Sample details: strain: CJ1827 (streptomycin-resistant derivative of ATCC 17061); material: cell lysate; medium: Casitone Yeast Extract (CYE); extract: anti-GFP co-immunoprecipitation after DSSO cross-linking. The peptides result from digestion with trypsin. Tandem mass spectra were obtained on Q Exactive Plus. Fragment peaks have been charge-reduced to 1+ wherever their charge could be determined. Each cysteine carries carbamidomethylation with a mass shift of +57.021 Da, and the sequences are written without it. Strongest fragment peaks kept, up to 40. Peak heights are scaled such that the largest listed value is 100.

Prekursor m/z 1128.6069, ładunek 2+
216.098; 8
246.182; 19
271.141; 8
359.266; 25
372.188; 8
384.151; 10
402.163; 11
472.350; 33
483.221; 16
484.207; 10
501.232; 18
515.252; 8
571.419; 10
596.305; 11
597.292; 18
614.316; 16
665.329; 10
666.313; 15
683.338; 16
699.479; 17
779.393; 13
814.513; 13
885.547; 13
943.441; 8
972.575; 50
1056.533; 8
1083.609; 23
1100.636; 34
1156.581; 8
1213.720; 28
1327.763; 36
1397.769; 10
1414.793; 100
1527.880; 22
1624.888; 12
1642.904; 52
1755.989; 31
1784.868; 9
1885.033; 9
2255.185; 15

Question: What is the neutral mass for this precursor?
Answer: Evaluating 2 × (m/z − 1.00728) gives 2255.199 Da.

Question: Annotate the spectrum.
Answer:
mz,ion
246.182,y2 +VK
359.266,y3 +L
472.350,y4 +L
571.419,y5 +V
699.479,y6 +Q
814.513,y7 +D
885.547,y8 +A
972.575,y9 +S
1100.636,y10 +Q
1213.720,y11 +L
1327.763,y12 +N
1414.793,y13 +S
1527.880,y14 +I
1642.904,y15 +S[Formyl]
1755.989,y16 +L
1885.033,y17 +E
271.141,b3 +VGN
372.188,b4 +T
501.232,b5 +E
614.316,b6 +L
1156.581,b11
1784.868,b17
1083.609,y10-NH3
1397.769,y13-NH3
1624.888,y15-H2O
483.221,b5-H2O
484.207,b5-NH3
596.305,b6-H2O
597.292,b6-NH3
216.098,internal-NT
402.163,internal-GNTE

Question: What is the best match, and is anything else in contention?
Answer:
* VGNTELS[Formyl]ISNLQSADQVLLVK [probable]